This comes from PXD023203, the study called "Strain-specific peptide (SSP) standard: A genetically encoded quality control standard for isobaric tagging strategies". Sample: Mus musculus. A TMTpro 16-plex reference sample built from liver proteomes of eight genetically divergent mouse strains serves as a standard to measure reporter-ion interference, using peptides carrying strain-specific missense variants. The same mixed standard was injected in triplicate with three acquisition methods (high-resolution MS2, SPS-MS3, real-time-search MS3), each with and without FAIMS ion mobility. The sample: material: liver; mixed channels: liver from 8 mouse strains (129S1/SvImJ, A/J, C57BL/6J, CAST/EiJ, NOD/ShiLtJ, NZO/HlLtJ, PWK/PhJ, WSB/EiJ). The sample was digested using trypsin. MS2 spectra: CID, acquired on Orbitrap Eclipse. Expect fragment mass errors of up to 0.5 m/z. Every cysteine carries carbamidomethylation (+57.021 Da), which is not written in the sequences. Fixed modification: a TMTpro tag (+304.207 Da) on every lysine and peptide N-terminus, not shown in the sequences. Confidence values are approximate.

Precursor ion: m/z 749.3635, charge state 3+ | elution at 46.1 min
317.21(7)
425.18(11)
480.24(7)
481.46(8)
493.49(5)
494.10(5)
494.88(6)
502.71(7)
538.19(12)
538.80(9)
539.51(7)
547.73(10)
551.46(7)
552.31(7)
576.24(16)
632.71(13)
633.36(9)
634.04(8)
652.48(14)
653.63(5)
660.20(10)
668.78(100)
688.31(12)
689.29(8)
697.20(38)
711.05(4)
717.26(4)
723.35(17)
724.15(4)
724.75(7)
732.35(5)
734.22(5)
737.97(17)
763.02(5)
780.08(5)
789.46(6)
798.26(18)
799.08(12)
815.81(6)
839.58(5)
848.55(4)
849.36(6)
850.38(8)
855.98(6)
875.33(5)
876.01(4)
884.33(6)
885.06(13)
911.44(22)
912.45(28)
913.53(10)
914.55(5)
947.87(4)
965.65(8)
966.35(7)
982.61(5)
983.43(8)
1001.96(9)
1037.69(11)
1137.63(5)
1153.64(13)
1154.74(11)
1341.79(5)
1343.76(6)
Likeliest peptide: HFVCSSAGNAGMATAYAAR
Confidence: 0.99
Next best: none found
Mods: only the fixed ones
Molecular formula: C89[13C]7H149N27[15N]2O29S2
Monoisotopic mass: 2245.0693 Da
Precursor mass error: -0.3 ppm
Matched intensity: 51%
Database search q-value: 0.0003
Protein match: L-serine dehydratase/L-threonine deaminase (Sds, Q8VBT2)
Species: Mus musculus
Measured neutral mass: 2245.069 Da
Residues whose order the peaks leave open: H1-V3, S5-A7, A17-R19
What each peak is:
317.21(7) "y3"
425.18(11) "b4++"
480.24(7) "y4"
481.46(8) "none"
493.49(5) "none"
494.10(5) "none"
494.88(6) "none"
502.71(7) "none"
538.19(12) "none"
538.80(9) "none"
539.51(7) "none"
547.73(10) "b7++"
551.46(7) "y5"
552.31(7) "none"
576.24(16) "b8++"
632.71(13) "b9++"
633.36(9) "none"
634.04(8) "none"
652.48(14) "y6"
653.63(5) "y6 iso1"
660.20(10) "none"
668.78(100) "b10++"
688.31(12) "b3"
689.29(8) "none"
697.20(38) "b11++"
711.05(4) "none"
717.26(4) "none"
723.35(17) "y7"
724.15(4) "y7 iso1"
724.75(7) "none"
732.35(5) "none"
734.22(5) "none"
737.97(17) "none"
763.02(5) "none"
780.08(5) "y16++"
789.46(6) "none"
798.26(18) "b13++"
799.08(12) "none"
815.81(6) "none"
839.58(5) "none"
848.55(4) "none"
849.36(6) "none"
850.38(8) "none"
855.98(6) "none"
875.33(5) "none"
876.01(4) "none"
884.33(6) "none"
885.06(13) "none"
911.44(22) "y9"
912.45(28) "none"
913.53(10) "none"
914.55(5) "none"
947.87(4) "none"
965.65(8) "b16++"
966.35(7) "none"
982.61(5) "y10"
983.43(8) "none"
1001.96(9) "none"
1037.69(11) "none"
1137.63(5) "none"
1153.64(13) "y12"
1154.74(11) "y12 iso1"
1341.79(5) "none"
1343.76(6) "none"